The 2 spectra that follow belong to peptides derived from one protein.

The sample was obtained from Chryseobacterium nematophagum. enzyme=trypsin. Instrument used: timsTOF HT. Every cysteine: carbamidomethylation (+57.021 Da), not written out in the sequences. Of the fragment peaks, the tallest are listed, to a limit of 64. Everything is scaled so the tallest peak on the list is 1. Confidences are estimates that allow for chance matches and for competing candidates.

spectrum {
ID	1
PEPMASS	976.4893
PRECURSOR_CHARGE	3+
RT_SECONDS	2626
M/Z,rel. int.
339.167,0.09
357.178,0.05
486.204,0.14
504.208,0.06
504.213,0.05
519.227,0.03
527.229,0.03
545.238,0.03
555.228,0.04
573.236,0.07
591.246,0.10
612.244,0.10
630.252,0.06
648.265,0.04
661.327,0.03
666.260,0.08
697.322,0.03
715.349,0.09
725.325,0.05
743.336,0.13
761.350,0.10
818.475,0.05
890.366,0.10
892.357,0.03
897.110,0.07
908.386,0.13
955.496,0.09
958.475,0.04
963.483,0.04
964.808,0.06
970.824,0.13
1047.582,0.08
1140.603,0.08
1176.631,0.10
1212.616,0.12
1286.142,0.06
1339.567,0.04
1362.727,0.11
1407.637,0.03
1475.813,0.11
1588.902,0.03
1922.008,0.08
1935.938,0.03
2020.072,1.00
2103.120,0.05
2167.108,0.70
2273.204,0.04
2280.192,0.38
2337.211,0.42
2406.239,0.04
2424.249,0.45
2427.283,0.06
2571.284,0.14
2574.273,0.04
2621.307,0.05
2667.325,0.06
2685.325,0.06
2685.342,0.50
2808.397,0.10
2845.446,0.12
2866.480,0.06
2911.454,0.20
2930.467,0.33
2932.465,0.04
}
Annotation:
- 339.167: b3-H2O
- 357.178: b3
- 486.204: b4-H2O
- 504.213: b4
- 573.236: b5-H2O
- 591.246: b5
- 630.252: b6-H2O
- 648.265: b6
- 743.336: b7-H2O
- 761.350: b7
- 818.475: y7
- 908.386: b8
- 1047.582: y9
- 1140.603: y20++
- 1176.631: y10
- 1286.142: y23++
- 1339.567: b12
- 1362.727: y12
- 1475.813: y13
- 1588.902: y14
- 2020.072: y18
- 2103.120: y19-CH4SO
- 2167.108: y19
- 2273.204: y21-CH4SO
- 2280.192: y20
- 2337.211: y21
- 2406.239: y22-H2O
- 2424.249: y22
- 2571.284: y23
- 2667.325: y24-H2O
- 2685.325: y24
Leading candidate: EINM[+15.9949]SGIM[+15.9949]PGNYIISVETQTQTVNKK 99%

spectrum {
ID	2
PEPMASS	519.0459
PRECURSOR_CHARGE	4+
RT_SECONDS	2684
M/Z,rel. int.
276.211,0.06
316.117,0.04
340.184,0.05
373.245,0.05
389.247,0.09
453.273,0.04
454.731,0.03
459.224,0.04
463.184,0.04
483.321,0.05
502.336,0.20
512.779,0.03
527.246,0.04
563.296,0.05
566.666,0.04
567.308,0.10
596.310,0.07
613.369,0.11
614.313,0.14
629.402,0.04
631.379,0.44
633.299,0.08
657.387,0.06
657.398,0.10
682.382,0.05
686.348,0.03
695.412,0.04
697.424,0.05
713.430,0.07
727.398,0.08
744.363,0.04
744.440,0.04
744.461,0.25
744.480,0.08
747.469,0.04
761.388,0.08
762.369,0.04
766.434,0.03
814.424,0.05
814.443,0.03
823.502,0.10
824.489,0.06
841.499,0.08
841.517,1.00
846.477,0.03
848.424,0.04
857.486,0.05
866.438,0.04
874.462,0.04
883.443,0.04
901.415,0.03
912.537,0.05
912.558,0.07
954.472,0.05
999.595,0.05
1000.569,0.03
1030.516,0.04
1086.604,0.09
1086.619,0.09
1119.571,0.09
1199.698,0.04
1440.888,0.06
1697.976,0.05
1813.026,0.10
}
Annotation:
- 316.117: int. DEA
- 389.247: y3
- 453.273: int. PLEI
- 463.184: int. FDEA
- 502.336: y4
- 566.666: y16+++
- 613.369: y5-H2O
- 631.379: y5
- 633.299: b6
- 695.412: int. PLEINK
- 744.363: b7-NH3
- 744.461: y6
- 761.388: b7
- 823.502: y7-H2O
- 824.489: y7-NH3
- 841.517: y7
- 846.477: a8
- 874.462: b8
- 912.558: y8
- 999.595: y9
- 1086.619: y10
- 1199.698: y11
- 1440.888: y13
- 1697.976: y16
- 1813.026: y17
Leading candidate: IFDEAGKLISSAPLEINKK 99%

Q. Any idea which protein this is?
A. T9SS C-terminal target domain-containing protein (D1632_17680, A0A3M7L6A9).

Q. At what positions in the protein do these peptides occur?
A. IFDEAGKLISSAPLEINKK (232-250), EINMSGIMPGNYIISVETQTQTVNKK (251-276).

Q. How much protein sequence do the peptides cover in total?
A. 45 of 280 residues; coverage 16%.